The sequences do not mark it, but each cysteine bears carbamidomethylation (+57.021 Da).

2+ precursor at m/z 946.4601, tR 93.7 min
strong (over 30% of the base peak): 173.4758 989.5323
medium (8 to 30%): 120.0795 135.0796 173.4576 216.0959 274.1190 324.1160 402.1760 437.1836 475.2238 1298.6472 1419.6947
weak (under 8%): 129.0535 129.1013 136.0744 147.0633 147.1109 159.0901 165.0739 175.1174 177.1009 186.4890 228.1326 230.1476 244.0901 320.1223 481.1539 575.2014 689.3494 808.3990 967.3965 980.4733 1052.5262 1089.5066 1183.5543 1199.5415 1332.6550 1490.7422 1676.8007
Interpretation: SQWASDDIPEFLNTIR [90%]
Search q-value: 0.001; Neutral mass: 1890.906 Da; Order not fixed by the main ion series: S1-Q2, D6-I8, P9-I15
Assignments:
* 120.0795 = immonium F
* 159.0901 = immonium W
* 175.1174 = y1
* 216.0959 = b2
* 402.1760 = b3
* 989.5323 = y8
* 1332.6550 = y11
* 1419.6947 = y12
* 1490.7422 = y13
* 1676.8007 = y14

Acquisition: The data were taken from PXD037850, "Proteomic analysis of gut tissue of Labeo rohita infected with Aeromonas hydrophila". Species of origin: Labeo rohita. Digest: trypsin. The instrument in this experiment was Orbitrap Fusion; ions were fragmented by HCD.